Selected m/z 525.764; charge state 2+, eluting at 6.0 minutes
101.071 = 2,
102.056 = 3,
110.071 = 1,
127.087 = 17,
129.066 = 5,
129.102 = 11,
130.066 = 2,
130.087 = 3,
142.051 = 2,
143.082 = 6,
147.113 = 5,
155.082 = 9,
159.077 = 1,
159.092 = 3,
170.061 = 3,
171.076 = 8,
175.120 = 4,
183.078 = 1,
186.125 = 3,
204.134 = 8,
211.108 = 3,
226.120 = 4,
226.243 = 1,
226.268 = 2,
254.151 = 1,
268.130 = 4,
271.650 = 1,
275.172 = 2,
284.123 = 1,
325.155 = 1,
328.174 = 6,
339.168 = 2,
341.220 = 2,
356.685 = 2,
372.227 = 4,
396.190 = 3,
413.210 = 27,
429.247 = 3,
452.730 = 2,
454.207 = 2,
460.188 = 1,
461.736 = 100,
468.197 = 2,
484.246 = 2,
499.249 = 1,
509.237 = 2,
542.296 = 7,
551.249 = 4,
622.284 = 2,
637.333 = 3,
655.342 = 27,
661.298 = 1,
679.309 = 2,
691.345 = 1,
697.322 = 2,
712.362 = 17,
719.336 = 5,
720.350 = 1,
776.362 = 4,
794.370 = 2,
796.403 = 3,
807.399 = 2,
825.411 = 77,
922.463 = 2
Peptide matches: {"AGPP[Oxidation]GP[Oxidation]P[Oxidation]GAPGK": "80%", "AGPP[Oxidation]GP[Oxidation]P[Oxidation]GPAGK": "10%"}
Two adjacent residues could be the other way round.
Fragment matches (best match):
147.113 y1
204.134 y2
372.227 y4
429.247 y5
542.296 y6
271.650 y6++
655.342 y7
328.174 y7++
712.362 y8
356.685 y8++
825.411 y9
413.210 y9++
922.463 y10
461.736 y10++
129.066 b2
226.120 b3
339.168 b4
396.190 b5
509.237 b6
622.284 b7
679.309 b8
129.102 y1-H2O
130.087 y1-NH3
186.125 y2-H2O
661.298 b8-H2O
101.071 a2
127.087 internal GP-CO
143.082 internal P[Oxidation]G-CO
155.082 internal GP
171.076 internal P[Oxidation]G
211.108 internal PP[Oxidation]
268.130 internal GPP[Oxidation]
284.123 internal P[Oxidation]GP[Oxidation]
551.249 internal PP[Oxidation]GP[Oxidation]P[Oxidation]G

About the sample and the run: The peptides result from digestion with trypsin. Recorded on Orbitrap Exploris 480.